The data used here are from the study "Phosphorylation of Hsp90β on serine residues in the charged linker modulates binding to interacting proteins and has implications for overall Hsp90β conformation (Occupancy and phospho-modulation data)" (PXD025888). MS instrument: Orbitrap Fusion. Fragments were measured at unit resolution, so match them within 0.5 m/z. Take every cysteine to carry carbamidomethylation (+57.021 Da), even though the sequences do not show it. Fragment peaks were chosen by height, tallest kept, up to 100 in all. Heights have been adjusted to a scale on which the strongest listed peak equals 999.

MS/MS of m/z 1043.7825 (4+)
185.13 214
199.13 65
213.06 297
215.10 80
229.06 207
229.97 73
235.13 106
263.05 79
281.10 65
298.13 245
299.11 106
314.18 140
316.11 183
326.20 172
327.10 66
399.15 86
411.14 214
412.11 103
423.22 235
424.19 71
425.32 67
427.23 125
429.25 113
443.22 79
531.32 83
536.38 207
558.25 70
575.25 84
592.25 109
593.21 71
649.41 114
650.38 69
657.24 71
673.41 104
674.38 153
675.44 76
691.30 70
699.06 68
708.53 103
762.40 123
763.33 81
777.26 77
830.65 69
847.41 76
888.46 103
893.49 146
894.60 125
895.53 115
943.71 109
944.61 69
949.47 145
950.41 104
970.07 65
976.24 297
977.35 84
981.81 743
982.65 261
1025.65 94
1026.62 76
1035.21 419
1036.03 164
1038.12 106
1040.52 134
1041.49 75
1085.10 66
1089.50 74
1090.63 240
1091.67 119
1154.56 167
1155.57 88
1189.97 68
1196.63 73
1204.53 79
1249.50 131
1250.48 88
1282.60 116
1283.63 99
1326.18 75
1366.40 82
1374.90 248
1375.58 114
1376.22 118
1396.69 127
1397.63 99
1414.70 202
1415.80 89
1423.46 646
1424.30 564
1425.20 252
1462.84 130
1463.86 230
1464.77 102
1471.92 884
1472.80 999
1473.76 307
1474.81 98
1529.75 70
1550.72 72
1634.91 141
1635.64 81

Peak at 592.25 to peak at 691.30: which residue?
Taking the difference yields 99.05, in agreement with valine (V), residue mass 99.07.

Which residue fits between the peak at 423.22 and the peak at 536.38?
For a gap of 113.16, the match is leucine or isoleucine (L/I), with residue mass 113.08.

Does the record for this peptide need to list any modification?
Yes, record a heavy SILAC label on R38.

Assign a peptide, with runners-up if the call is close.
1. NNSLYVLTPDLPPPSSSSHAGALQESLNQNFMLIITHR[+10.0083] | 99%

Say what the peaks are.
185.13 -> y1, 423.22 -> y3, 536.38 -> y4, 649.41 -> y5, 762.40 -> y6, 893.49 -> y7, 1040.52 -> y8, 1154.56 -> y9, 1396.69 -> y11, 699.06 -> y11++, 1326.18 -> y24++, 1374.90 -> y25++, 1423.46 -> y26++, 949.47 -> y26+++, 1471.92 -> y27++, 981.81 -> y27+++, 229.06 -> b2, 316.11 -> b3, 429.25 -> b4, 592.25 -> b5, 691.30 -> b6, 1462.84 -> y27-H2O++, 298.13 -> b3-H2O, 411.14 -> b4-H2O, 575.25 -> b5-NH3, 673.41 -> b6-H2O, 888.46 -> b8-NH3, 1089.50 -> a10, 1282.60 -> y10 or y23++, 424.19 -> y3 isotope, 1041.49 -> y8 isotope, 1155.57 -> y9 isotope, 1397.63 -> y11 isotope